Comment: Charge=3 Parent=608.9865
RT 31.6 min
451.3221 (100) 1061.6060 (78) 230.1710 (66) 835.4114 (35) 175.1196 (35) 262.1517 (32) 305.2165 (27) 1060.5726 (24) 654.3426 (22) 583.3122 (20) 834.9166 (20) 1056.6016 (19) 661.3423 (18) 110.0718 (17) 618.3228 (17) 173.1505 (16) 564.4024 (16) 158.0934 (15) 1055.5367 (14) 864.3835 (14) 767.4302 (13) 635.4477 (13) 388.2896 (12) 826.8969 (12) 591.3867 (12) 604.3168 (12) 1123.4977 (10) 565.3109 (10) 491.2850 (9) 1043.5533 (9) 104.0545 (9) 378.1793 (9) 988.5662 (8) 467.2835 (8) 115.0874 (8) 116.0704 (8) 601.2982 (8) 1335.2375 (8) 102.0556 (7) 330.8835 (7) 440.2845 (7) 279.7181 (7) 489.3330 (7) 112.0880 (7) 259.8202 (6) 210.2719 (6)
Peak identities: 175.1196 -> y1, 262.1517 -> y2, 305.2165 -> intact tag, 661.3423 -> b8++, 618.3228 -> y5, 158.0934 -> y1-NH3, 864.3835 -> y7, 604.3168 -> b7++, 1123.4977 -> y9, 104.0545 -> imm(M), 601.2982 -> y5-NH3, 102.0556 -> imm(E), 112.0880 -> imm(R-NH3)
Peptide: [TMTpro]-RLQMQMDNLESR
Estimated confidence: very high
Molecular formula: C68[13C]7H130N22[15N]2O24S2; Theoretical neutral mass: 1823.9307 Da; Bond coverage: 6 of 11; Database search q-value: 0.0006; Neutral mass: 1823.938 Da; Residues whose order the peaks leave open: R1-Q3, M4-Q5, M6-D7, L9-E10

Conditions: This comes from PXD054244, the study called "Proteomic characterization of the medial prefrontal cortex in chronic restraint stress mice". Sample origin: Mus musculus. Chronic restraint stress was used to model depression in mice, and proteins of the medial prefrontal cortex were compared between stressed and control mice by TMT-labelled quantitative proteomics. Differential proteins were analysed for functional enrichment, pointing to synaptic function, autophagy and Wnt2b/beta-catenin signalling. The sample: material: medial prefrontal cortex. Proteolytic enzyme: trypsin. The experiment used Orbitrap Fusion Lumos as its mass spectrometer.